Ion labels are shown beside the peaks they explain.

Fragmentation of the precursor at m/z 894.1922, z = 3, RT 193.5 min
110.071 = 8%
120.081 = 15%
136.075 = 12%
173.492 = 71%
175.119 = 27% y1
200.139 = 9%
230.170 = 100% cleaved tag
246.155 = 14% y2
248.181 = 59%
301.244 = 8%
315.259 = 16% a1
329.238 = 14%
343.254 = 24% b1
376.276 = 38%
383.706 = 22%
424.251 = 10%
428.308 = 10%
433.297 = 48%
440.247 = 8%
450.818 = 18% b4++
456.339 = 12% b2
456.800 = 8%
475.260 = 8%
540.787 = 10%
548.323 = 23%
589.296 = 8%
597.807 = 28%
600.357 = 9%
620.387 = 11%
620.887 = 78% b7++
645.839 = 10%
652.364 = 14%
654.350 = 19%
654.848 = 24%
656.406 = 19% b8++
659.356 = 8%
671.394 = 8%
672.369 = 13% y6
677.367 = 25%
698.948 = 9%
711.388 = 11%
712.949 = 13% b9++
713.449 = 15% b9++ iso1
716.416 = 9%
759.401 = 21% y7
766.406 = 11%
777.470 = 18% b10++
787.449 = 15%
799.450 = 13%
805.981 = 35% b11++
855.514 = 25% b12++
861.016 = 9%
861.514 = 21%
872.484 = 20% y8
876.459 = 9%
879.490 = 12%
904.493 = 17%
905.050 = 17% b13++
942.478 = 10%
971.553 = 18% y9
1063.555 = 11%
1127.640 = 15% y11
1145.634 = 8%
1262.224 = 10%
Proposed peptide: [+229.1629]-LLSK[+229.1629]PQDALEGVVLSPSLEAR
Certainty: 0.99
Modifications: a TMT 6/10/11-plex tag on the N-terminus and a TMT 6/10/11-plex tag on K4 | Formula: C114[13C]8H208N28[15N]2O36 | Explained intensity: 42% | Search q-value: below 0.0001

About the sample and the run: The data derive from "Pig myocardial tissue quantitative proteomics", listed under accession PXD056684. The sample was taken from Sus scrofa domesticus. Sample details: strain: Large White; material: myocardial tissue. The proteins had been digested by trypsin. Instrument and fragmentation method: Orbitrap Fusion, HCD.